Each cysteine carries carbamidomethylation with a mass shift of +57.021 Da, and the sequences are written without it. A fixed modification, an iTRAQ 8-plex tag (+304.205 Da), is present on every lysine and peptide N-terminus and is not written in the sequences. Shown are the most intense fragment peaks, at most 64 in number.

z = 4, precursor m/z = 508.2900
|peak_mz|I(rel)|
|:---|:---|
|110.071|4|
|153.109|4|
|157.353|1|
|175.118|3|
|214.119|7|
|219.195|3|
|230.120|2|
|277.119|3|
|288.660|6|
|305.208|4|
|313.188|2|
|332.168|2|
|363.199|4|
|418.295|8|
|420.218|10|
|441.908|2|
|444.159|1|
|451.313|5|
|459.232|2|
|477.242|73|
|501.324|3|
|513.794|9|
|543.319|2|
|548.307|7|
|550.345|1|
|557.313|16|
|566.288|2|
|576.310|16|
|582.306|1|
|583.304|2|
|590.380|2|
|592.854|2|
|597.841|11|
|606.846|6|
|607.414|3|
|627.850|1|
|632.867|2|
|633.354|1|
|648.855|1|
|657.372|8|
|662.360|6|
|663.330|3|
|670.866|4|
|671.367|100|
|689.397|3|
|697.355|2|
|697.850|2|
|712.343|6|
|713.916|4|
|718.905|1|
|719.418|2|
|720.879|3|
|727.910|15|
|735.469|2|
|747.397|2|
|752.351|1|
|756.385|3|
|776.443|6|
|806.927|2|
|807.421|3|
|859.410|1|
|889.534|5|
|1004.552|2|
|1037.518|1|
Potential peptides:
#1 LTAADLHSVEIVGGSTR, 0.90
Modified residues: only the fixed ones | Elemental formula: C80[13C]7H148N25[15N]O29 | Precursor mass error: +9.7 ppm | Explained intensity: 79% | Backbone bonds with an ion: 14 of 16 | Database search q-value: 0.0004
Peaks accounted for:
| m/z | ion |
|---|---|
| 671.367 | b10++ |
| 477.242 | y5 |
| 576.310 | y6 |
| 557.313 | b8++ |
| 727.910 | b11++ |
| 597.841 | b9-H2O++ |
| 420.218 | y4 |
| 513.794 | b7++ |
| 418.295 | b1 |
| 548.307 | b8-H2O++ |
| 214.119 | int VGG |
| 776.443 | b5 |
| 606.846 | b9++ |
| 288.660 | y6++ |
| 662.360 | b10-H2O++ |
| 889.534 | b6 |
| 110.071 | immonium H |
| 363.199 | y3 |
| 175.118 | y1 |
| 689.397 | y7 |
| 720.879 | y14++ |
| 756.385 | y15++ |
| 501.324 | b2-H2O |
| 230.120 | y5-H2O++ |
| 1004.552 | y10 |
| 459.232 | y5-H2O |
| 806.927 | y16++ |
| 747.397 | y15-H2O++ |
| 590.380 | b3 |
| 627.850 | y12++ |
| 718.905 | b11-H2O++ |

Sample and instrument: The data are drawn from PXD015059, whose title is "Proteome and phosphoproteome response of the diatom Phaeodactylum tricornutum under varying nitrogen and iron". Species sampled: Phaeodactylum tricornutum. Conditions of this sample: material: cells. The protease here was trypsin. Note that the instrument was LTQ Orbitrap Velos.